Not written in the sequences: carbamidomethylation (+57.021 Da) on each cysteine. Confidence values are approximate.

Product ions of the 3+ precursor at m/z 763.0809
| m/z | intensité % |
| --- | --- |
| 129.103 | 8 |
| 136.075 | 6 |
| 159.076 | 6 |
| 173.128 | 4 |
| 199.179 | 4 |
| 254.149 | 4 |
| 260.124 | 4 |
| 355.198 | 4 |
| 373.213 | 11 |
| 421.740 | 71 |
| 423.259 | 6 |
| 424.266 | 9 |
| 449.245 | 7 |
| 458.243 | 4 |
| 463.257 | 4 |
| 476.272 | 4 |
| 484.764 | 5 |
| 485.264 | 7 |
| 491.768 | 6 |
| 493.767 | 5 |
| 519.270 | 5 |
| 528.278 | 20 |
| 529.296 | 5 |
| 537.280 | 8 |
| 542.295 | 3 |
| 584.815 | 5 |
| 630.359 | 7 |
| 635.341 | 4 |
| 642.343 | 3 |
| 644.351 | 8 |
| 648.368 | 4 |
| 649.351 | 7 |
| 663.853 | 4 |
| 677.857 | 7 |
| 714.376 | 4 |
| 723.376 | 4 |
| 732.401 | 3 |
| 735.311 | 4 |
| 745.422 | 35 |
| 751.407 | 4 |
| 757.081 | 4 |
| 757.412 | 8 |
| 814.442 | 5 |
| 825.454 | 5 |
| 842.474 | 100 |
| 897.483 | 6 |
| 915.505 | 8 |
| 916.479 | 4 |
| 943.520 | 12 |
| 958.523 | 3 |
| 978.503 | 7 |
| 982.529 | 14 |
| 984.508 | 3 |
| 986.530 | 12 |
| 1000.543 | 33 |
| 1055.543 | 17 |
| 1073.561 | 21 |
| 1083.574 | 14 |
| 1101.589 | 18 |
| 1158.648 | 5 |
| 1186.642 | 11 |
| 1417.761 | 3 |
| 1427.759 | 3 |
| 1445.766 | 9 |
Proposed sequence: ASLTRTPSTASLTGTPPTASLTR
Match confidence: 99%
Alternative assignments: none
PTMs: none
Molecular formula: C96H167N29O35
Bonds covered: 13 of 22
Fragment ions:
159.076  b2
254.149  b3-H2O
260.124  int STA
355.198  b4-H2O
373.213  b4
421.740  y8++
449.245  b9-H2O++
458.243  b9++
463.257  y9-H2O++
484.764  b10-H2O++
491.768  y10-H2O++
493.767  b10++
528.278  b11-H2O++
537.280  b11++
542.295  y11-H2O++
584.815  b12-H2O++
630.359  b6
635.341  b13-H2O++
642.343  y13-H2O++
644.351  b13++
648.368  y6
663.853  b14-H2O++
714.376  b15-H2O++
723.376  b15++
745.422  y7
757.081  p-H2O+++
757.412  p-NH3+++
814.442  b8
825.454  y8-NH3
842.474  y8
897.483  b9-H2O
943.520  y9
982.529  y10-H2O
986.530  b10
1000.543  y10
1055.543  b11-H2O
1073.561  b11
1083.574  y11-H2O
1101.589  y11
1158.648  a12
1186.642  b12
1417.761  a15
1427.759  b15-H2O
1445.766  b15

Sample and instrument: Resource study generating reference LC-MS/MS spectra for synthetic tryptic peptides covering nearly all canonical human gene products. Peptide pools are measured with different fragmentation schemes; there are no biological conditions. Sample conditions: run type: standard. Fragmentation method: HCD. No biological sample was used; the peptides were synthesised.